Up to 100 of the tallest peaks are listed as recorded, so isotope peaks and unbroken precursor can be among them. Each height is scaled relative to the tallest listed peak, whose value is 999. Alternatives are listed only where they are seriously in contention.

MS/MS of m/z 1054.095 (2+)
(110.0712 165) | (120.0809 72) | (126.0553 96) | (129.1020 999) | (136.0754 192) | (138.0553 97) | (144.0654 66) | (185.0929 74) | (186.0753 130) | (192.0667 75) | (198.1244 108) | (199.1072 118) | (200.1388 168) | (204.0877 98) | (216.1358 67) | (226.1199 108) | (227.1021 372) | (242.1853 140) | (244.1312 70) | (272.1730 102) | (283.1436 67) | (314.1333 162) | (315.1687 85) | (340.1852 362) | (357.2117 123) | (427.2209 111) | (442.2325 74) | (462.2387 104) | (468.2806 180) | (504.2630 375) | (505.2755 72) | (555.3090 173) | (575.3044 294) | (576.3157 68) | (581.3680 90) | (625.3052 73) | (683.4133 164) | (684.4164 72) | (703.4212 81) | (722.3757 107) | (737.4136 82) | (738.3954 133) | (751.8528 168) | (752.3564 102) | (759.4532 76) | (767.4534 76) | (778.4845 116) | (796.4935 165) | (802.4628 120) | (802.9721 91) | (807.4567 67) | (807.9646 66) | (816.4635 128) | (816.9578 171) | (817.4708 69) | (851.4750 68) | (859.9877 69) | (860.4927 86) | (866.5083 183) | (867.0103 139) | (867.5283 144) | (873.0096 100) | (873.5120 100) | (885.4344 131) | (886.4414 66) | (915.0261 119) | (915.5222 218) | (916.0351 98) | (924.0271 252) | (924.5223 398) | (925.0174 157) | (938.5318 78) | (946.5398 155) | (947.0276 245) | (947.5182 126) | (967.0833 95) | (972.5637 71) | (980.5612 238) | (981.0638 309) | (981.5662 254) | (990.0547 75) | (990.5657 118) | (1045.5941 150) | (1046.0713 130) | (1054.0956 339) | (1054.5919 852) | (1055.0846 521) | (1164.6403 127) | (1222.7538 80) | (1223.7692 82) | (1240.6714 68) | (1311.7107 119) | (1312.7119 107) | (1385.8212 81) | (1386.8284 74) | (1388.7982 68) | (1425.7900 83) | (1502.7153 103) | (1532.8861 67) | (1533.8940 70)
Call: KSPELKIANKIYFAKDIE
Certainty: 0.99
Next best: n/a
Bond coverage: 14 of 17 | Protein: Serine protease inhibitor 3/4 isoform X1 (LOC103518206, A0A3Q0JCE8) | Residues: 64-81 | Observed mass: 2106.175 Da | Order not shown by the fragments: P3-E4, N9-I11
What each peak is: 504.2630 y4; 575.3044 y5 +A; 722.3757 y6 +F; 885.4344 y7 +Y; 1240.6714 y10 +NKI; 1311.7107 y11 +A; 946.5398 y16 2+; 990.0547 y17 2+ +S; 216.1358 b2 +KS; 442.2325 b4 +PE; 555.3090 b5 +L; 683.4133 b6 +K; 796.4935 b7 +I; 867.5283 b8 +A; 1222.7538 b11 +NKI; 1385.8212 b12 +Y; 1532.8861 b13 +F; 802.4628 b14 2+ +A; 866.5083 b15 2+ +K; 924.0271 b16 2+ +D; 980.5612 b17 2+ +I; 198.1244 b2-H2O; 199.1072 b2-NH3; 778.4845 b7-H2O; 915.0261 b16-H2O 2+; 915.5222 b16-NH3 2+; 1045.5941 prec-NH3 2+; 1054.0956 prec 2+; 314.1333 internal-SPE; 315.1687 internal-AKD; 340.1852 internal-PEL; 357.2117 internal-KDI; 427.2209 internal-SPEL; 462.2387 internal-FAKD; 468.2806 internal-PELK; 581.3680 internal-PELKI; 120.0809 immonium F; 136.0754 immonium Y; 684.4164 b6 isotope; 867.0103 b15 2+ isotope; 886.4414 y7 isotope; 924.5223 b16 2+ isotope; 925.0174 b16 2+ 2nd isotope; 981.0638 b17 2+ isotope; 981.5662 b17 2+ 2nd isotope; 1312.7119 y11 isotope; 1386.8284 b12 isotope; 1533.8940 b13 isotope

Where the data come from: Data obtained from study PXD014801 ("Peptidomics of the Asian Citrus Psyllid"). This sample is of Diaphorina citri origin. No protease was added before measurement. Which instrument? Orbitrap Fusion Lumos.